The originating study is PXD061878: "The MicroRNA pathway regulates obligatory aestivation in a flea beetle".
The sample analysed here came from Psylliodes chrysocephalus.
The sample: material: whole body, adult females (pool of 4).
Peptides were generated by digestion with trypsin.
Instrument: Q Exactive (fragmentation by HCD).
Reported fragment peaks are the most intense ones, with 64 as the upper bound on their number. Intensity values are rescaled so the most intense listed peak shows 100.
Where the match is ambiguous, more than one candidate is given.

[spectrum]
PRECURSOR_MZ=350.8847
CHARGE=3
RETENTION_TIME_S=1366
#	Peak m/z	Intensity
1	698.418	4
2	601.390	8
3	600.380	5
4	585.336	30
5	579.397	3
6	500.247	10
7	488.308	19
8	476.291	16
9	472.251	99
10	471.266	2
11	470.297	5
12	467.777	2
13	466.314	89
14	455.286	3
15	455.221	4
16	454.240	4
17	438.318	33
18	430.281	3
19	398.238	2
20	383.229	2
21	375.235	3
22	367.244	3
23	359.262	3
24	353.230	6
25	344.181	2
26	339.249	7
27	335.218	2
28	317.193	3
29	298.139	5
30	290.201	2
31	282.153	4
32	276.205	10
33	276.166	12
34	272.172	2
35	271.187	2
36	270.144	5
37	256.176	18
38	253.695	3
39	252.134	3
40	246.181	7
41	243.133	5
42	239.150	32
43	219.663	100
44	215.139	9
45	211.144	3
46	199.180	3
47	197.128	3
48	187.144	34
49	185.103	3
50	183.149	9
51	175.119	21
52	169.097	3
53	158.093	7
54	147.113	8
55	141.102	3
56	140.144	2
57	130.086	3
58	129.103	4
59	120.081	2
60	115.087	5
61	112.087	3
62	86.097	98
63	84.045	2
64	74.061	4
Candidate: VRPLLN[Ammonia-loss]VTR
ID confidence: highly likely, 90%
Formula: C47H83N15O12
Error: -2.2 ppm
Intensity explained: 64%
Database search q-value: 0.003
Protein: Myosin heavy chain, muscle (PSYICH_LOCUS1747, A0A9P0CBR1)
Location: 833-841
Species: Psylliodes chrysocephalus
Order not fixed by the main ion series: none
Identified fragments: [(175.119, "y1"), (276.166, "y2"), (375.235, "y3"), (472.251, "y4"), (585.336, "y5"), (698.418, "y6"), (398.238, "y7^2+"), (476.291, "y8^2+"), (256.176, "b2"), (353.230, "b3"), (466.314, "b4"), (579.397, "b5"), (290.201, "b5^2+"), (158.093, "y1-17"), (454.240, "y4-18"), (455.221, "y4-17"), (467.777, "y8-17^2+"), (239.150, "b2-17"), (120.081, "b2-17^2+"), (335.218, "b3-18"), (438.318, "a4"), (183.149, "internal PL-28"), (211.144, "internal PL"), (298.139, "internal N[Ammonia-loss]VT"), (367.244, "internal RPL"), (74.061, "imm. T"), (86.097, "imm. L/I"), (112.087, "imm. R-17")]